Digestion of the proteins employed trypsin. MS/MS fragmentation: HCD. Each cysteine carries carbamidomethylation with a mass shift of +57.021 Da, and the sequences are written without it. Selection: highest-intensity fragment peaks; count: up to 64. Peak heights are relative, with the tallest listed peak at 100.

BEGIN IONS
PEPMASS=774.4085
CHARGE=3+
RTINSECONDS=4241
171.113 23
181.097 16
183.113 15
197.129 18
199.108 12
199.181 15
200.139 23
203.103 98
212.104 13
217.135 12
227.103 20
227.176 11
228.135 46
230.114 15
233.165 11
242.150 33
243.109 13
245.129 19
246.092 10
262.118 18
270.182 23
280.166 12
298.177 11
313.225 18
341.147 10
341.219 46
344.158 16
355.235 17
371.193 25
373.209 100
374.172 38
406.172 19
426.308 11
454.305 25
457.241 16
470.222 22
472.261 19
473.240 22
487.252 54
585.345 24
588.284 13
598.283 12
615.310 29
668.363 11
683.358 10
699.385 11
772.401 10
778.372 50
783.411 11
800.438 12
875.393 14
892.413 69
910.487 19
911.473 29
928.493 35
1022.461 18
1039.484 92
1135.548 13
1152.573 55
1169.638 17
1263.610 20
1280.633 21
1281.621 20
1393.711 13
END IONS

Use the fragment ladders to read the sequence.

At charge 3+, a precursor m/z of 774.4085 gives a neutral mass of 2320.204 Da.

y series from the C-terminal end, starting value H2O + H+ (19.018):
y? 373.209: +354.191 = a gap, not read here
y? 487.252: +114.043 = N
y? 615.310: +128.058 = Q
y? 778.372: +163.062 = Y
y? 892.413: +114.041 = N
y? 1039.484: +147.071 = F
y? 1152.573: +113.089 = L/I
y? 1280.633: +128.060 = Q
y? 1393.711: +113.078 = L/I
Taking the last y ion from MH+ leaves 927.50 = a gap, not read here

b series | from N-terminus | start H+ (1.007):
b2 171.113: +170.106 = a gap consistent with A + V, or G + L/I
b3 270.182: +99.069 = V
b4 341.219: +71.037 = A
b5 454.305: +113.086 = L/I
b6 585.345: +131.040 = M
b7 699.385: +114.040 = N
b8 800.438: +101.053 = T
b9 928.493: +128.055 = Q
b11 1169.638: +241.145 = a gap consistent with L/I + Q

These steps get as far as [gap 170.106]VALMNTQLQLFNYQN[gap 354.191], leaving the gaps open. Mass does not tell L from I, so L stands for either.

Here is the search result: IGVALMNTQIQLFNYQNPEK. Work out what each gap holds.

- IG: calculated 170.106, observed 170.106
- PEK: calculated 354.190, observed 354.191
Peptide mass: 2320.189 Da (calculated).

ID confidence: confident, 99%
Matched peaks:
373.21 y3
487.25 y4
615.31 y5
778.37 y6
892.41 y7
1039.48 y8
1152.57 y9
1280.63 y10
1393.71 y11
171.11 b2
270.18 b3
341.22 b4
454.31 b5
585.35 b6
699.39 b7
800.44 b8
928.49 b9
1169.64 b11
470.22 y4-NH3
598.28 y5-NH3
875.39 y7-NH3
1022.46 y8-NH3
1135.55 y9-NH3
1263.61 y10-NH3
783.41 b8-NH3
910.49 b9-H2O
911.47 b9-NH3
313.23 a4
426.31 a5
199.11 int PE-CO
212.10 int NP
227.10 int PE
228.14 int GVA
230.11 int TQ
242.15 int QI
243.11 int QN
246.09 int MN
262.12 int FN
341.15 int NPE
344.16 int NTQ
355.24 int IQL
406.17 int NYQ
457.24 int NTQI